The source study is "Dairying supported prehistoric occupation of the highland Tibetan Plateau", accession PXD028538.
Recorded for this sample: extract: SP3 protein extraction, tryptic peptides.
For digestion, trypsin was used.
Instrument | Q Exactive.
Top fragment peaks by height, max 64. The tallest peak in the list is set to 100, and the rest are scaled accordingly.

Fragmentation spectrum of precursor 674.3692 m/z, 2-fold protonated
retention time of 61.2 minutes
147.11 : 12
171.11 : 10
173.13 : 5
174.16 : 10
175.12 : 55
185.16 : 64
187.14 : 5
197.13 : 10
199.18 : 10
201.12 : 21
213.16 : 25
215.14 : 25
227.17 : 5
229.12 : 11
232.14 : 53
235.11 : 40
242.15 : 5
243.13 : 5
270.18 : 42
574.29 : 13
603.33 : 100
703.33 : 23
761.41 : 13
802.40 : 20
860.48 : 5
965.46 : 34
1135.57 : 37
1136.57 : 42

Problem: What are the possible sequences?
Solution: VIGLYVEGLGDGR
Conf.: 99%

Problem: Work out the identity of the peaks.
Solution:
m/z 175.12: y1
m/z 232.14: y2
m/z 574.29: y6
m/z 703.33: y7
m/z 802.40: y8
m/z 965.46: y9
m/z 1135.57: y11
m/z 213.16: b2
m/z 270.18: b3
m/z 185.16: a2
m/z 171.11: int IG
m/z 201.12: int VE-CO
m/z 229.12: int VE
m/z 1136.57: y11 isotope

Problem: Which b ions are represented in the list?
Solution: b2 and b3.

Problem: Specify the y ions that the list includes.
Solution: y1, y2, y6, y7, y8, y9 and y11.

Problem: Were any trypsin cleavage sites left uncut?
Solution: No missed cleavages.

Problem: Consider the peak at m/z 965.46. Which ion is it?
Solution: The m/z 965.46 peak is y9, meaning the last 9 residues (YVEGLGDGR), charge 1+.